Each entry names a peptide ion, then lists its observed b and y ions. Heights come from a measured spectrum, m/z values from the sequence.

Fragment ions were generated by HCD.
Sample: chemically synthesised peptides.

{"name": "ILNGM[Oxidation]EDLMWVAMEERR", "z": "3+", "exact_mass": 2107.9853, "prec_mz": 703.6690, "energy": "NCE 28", "msms": [[998.458, 16, "y16++"], [941.916, 100, "y15++"], [884.894, 32, "y14++"], [782.866, 18, "y12++"], [718.345, 9, "y11++"], [660.831, 10, "y10++"], [604.289, 4, "y9++"], [538.769, 2, "y8++"], [341.218, 4, "b3+"], [331.220, 2, "y2+"], [227.175, 20, "b2+"], [175.119, 2, "y1+"]]}

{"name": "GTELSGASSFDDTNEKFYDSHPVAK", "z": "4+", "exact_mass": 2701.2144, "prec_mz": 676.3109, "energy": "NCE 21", "msms": [[1151.517, 4, "y21++"], [1108.000, 5, "y20++"], [1043.971, 20, "y18++"], [1000.455, 13, "y17++"], [956.939, 19, "y16++"], [916.452, 3, "y8+"], [883.405, 21, "y15++"], [848.722, 11, "y23+++"], [825.892, 8, "y14++"], [805.708, 35, "y22+++"], [790.358, 3, "b9+"], [768.013, 100, "y21+++"], [753.389, 3, "y7+"], [739.003, 56, "y20+++"], [719.996, 17, "y19+++"], [696.317, 45, "y18+++"], [667.306, 35, "y17+++"], [638.295, 9, "y16+++"], [616.294, 4, "b7+"], [589.272, 4, "y15+++"], [545.257, 3, "b6+"], [488.235, 17, "b5+"], [414.271, 3, "y4+"], [401.203, 20, "b4+"], [319.685, 3, "y6++"], [288.119, 33, "b3+"], [159.076, 19, "b2+"], [147.113, 5, "y1+"]]}

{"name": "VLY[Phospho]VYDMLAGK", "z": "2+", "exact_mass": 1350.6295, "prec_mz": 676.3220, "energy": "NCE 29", "msms": [[1252.568, 9, "y10+"], [1139.484, 100, "y9+"], [1077.473, 1, "b8+"], [964.389, 3, "b7+"], [896.455, 38, "y8+"], [833.348, 5, "b6+"], [797.386, 41, "y7+"], [718.321, 2, "b5+"], [634.323, 16, "y6+"], [626.788, 58, "y10++"], [555.258, 10, "b4+"], [519.296, 15, "y5+"], [456.189, 48, "b3+"], [388.255, 9, "y4+"], [275.171, 17, "y3+"], [213.160, 32, "b2+"], [204.134, 13, "y2+"], [147.113, 3, "y1+"]]}

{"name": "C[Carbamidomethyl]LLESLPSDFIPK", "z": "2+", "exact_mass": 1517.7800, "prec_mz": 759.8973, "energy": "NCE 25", "msms": [[1275.629, 7, "b11+"], [1245.672, 48, "y11+"], [1132.589, 39, "y10+"], [1003.546, 50, "y9+"], [916.514, 22, "y8+"], [803.430, 100, "y7+"], [716.365, 13, "b6+"], [706.377, 3, "y6+"], [603.281, 9, "b5+"], [516.249, 24, "b4+"], [504.318, 6, "y4+"], [387.206, 36, "b3+"], [357.250, 3, "y3+"], [274.122, 54, "b2+"], [244.166, 38, "y2+"], [147.113, 3, "y1+"]]}

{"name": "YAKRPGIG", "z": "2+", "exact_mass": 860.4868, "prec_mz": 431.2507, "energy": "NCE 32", "msms": [[698.431, 100, "y7+"], [673.378, 7, "b6+"], [627.394, 100, "y6+"], [519.304, 8, "b4+"], [499.299, 26, "y5+"], [393.735, 2, "b7++"], [349.719, 25, "y7++"], [343.198, 15, "y4+"], [337.193, 2, "b6++"], [314.200, 10, "y6++"], [246.145, 1, "y3+"], [235.108, 12, "b2+"], [189.123, 3, "y2+"]]}

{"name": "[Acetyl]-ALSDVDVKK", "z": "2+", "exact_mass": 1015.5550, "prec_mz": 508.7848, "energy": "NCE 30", "msms": [[903.515, 13, "y8+"], [790.430, 100, "y7+"], [703.398, 34, "y6+"], [643.293, 1, "b6+"], [588.372, 20, "y5+"], [528.266, 3, "b5+"], [489.303, 12, "y4+"], [452.261, 43, "y8++"], [429.198, 6, "b4+"], [395.719, 15, "y7++"], [374.276, 12, "y3+"], [352.203, 2, "y6++"], [314.171, 5, "b3+"], [275.208, 15, "y2+"], [227.139, 30, "b2+"], [147.113, 7, "y1+"]]}

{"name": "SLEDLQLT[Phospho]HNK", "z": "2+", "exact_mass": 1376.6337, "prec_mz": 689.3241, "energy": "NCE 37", "msms": [[1177.525, 4, "y9+"], [1048.482, 7, "y8+"], [933.455, 19, "y7+"], [558.277, 10, "b5+"], [445.193, 28, "b4+"], [398.215, 40, "y3+"], [330.166, 15, "b3+"], [261.156, 29, "y2+"], [201.123, 100, "b2+"], [147.113, 12, "y1+"]]}

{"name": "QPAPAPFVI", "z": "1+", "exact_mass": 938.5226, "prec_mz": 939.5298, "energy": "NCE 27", "msms": [[811.471, 9, "y8+"], [808.435, 16, "b8+"], [714.419, 16, "y7+"], [709.367, 7, "b7+"], [643.381, 69, "y6+"], [475.292, 100, "y4+"], [465.246, 16, "b5+"], [297.156, 11, "b3+"], [231.170, 4, "y2+"], [226.119, 4, "b2+"]]}

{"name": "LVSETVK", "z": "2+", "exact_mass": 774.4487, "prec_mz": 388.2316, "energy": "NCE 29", "msms": [[662.372, 32, "y6+"], [563.304, 100, "y5+"], [476.271, 3, "y4+"], [347.229, 13, "y3+"], [246.181, 11, "y2+"], [213.160, 13, "b2+"], [147.113, 22, "y1+"]]}

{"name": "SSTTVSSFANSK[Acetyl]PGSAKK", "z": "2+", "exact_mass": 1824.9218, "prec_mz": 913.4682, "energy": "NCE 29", "msms": [[1449.770, 5, "y14+"], [1350.701, 58, "y13+"], [1263.669, 18, "y12+"], [1176.637, 20, "y11+"], [1029.569, 29, "y10+"], [958.532, 18, "y9+"], [844.489, 12, "y8+"], [826.436, 4, "y16++"], [775.912, 3, "y15++"], [757.457, 10, "y7+"], [725.388, 4, "y14++"], [675.854, 8, "y13++"], [587.351, 100, "y6+"], [476.235, 4, "b5+"], [377.167, 10, "b4+"], [346.245, 3, "y3+"], [275.208, 4, "y2+"], [147.113, 4, "y1+"]]}

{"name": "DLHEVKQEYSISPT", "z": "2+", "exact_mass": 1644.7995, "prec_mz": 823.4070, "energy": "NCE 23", "msms": [[1429.696, 4, "b12+"], [1342.664, 8, "b11+"], [1280.637, 2, "y11+"], [1229.580, 3, "b10+"], [1151.594, 2, "y10+"], [1142.548, 6, "b9+"], [1052.526, 4, "y9+"], [979.484, 4, "b8+"], [850.442, 2, "b7+"], [765.894, 5, "y13++"], [763.878, 9, "b13++"], [722.383, 3, "b6+"], [715.352, 48, "b12++"], [709.352, 16, "y12++"], [671.836, 13, "b11++"], [667.330, 3, "y6+"], [615.293, 10, "b10++"], [594.288, 10, "b5+"], [571.777, 2, "b9++"], [504.266, 4, "y5+"], [495.220, 7, "b4+"], [417.234, 2, "y4+"], [366.177, 8, "b3+"], [304.150, 56, "y3+"], [217.118, 100, "y2+"]]}

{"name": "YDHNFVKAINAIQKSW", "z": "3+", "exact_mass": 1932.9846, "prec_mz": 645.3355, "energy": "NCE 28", "msms": [[1386.716, 8, "b12+"], [1030.568, 8, "y9+"], [975.468, 23, "b8+"], [959.531, 15, "y8+"], [904.431, 15, "b7+"], [865.455, 31, "b15++"], [846.447, 62, "y7+"], [828.454, 23, "y14++"], [821.939, 15, "b14++"], [776.336, 62, "b6+"], [759.925, 38, "y13++"], [757.891, 31, "b13++"], [732.404, 38, "y6+"], [702.904, 23, "y12++"], [693.862, 23, "b12++"], [677.268, 31, "b5+"], [661.367, 54, "y5+"], [637.320, 46, "b11++"], [629.369, 8, "y11++"], [601.801, 15, "b10++"], [579.835, 15, "y10++"], [548.283, 54, "y4+"], [544.780, 54, "b9++"], [530.199, 23, "b4+"], [488.238, 85, "b8++"], [452.719, 15, "b7++"], [420.224, 46, "y3+"], [416.156, 46, "b3+"], [292.129, 100, "y2+"], [279.098, 8, "b2+"], [205.097, 92, "y1+"]]}

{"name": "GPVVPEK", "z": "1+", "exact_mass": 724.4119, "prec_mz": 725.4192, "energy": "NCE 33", "msms": [[472.277, 10, "y4+"], [450.271, 2, "b5+"], [373.208, 100, "y3+"], [353.218, 10, "b4+"], [276.155, 8, "y2+"], [254.150, 45, "b3+"], [155.081, 12, "b2+"], [147.113, 9, "y1+"]]}

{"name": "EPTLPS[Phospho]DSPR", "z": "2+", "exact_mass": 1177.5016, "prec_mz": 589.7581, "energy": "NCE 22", "msms": [[952.414, 4, "y8+"], [851.366, 2, "y7+"], [738.282, 100, "y6+"], [641.229, 3, "y5+"], [525.237, 1, "y9++"], [476.710, 1, "y8++"], [441.234, 5, "b4+"], [426.187, 3, "y7++"], [369.645, 11, "y6++"], [328.150, 2, "b3+"], [272.172, 8, "y2+"], [227.103, 1, "b2+"], [175.119, 2, "y1+"]]}